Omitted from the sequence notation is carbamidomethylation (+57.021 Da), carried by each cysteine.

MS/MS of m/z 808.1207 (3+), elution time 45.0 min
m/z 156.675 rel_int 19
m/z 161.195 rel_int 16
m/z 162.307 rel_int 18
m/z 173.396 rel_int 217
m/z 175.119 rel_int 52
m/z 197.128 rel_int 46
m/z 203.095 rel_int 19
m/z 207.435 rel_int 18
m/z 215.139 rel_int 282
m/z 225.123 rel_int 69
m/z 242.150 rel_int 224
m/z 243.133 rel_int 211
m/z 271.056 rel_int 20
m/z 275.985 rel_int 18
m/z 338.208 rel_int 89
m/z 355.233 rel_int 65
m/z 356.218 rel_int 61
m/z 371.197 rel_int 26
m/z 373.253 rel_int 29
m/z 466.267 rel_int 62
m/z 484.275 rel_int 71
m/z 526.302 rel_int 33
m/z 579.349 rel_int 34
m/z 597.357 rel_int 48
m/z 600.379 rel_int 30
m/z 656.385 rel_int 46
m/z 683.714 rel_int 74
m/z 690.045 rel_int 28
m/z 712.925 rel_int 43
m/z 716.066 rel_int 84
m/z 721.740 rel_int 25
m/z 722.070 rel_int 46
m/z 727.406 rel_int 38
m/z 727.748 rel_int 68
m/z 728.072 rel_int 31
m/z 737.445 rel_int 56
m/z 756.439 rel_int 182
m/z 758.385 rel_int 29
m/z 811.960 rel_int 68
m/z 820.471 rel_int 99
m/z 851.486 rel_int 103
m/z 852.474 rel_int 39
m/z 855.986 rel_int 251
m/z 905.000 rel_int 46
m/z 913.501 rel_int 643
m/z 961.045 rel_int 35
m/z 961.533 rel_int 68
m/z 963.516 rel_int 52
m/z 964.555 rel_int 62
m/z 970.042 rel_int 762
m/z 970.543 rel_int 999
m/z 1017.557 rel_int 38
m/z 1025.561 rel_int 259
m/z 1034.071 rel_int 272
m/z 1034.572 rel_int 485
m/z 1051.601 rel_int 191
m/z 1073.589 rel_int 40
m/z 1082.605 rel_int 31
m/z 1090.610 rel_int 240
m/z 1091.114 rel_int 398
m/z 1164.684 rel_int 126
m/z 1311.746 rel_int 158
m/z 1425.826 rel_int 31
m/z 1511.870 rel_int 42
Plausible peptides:
  EILQLDAQSLFLSLNHQVVVR (prob. 0.99)
Modified residues: none
Calculated mass: 2421.3380 Da
Precursor neutral mass: 2421.340 Da
Residues the ladder does not order: E1-I2, Q17-V18
Peak assignments:
mz,ion
175.119,y1
373.253,y3
600.379,y5
737.445,y6
851.486,y7
964.555,y8
1051.601,y9
526.302,y9 2+
1164.684,y10
1311.746,y11
656.385,y11 2+
712.925,y12 2+
1511.870,y13
756.439,y13 2+
820.471,y14 2+
855.986,y15 2+
913.501,y16 2+
970.042,y17 2+
1034.071,y18 2+
1090.610,y19 2+
727.406,y19 3+
243.133,b2
356.218,b3
484.275,b4
597.357,b5
1025.561,b18 2+
1034.572,y9-NH3
811.960,y14-NH3 2+
905.000,y16-NH3 2+
961.045,y17-H2O 2+
961.533,y17-NH3 2+
225.123,b2-H2O
338.208,b3-H2O
466.267,b4-H2O
579.349,b5-H2O
215.139,a2
242.150,LQ internal
355.233,ILQ internal
970.543,y17 2+ iso1
1091.114,y19 2+ iso1

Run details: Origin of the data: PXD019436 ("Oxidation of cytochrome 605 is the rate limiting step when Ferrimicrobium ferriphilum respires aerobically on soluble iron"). Sample origin: Ferrimicrobium acidiphilum DSM 19497. The sample: run type: fraction series; strain: DSM 19497; material: cells; fraction: basic reverse phase fraction 05. Cleaved with trypsin. Instrument: Orbitrap Fusion (fragmentation by HCD).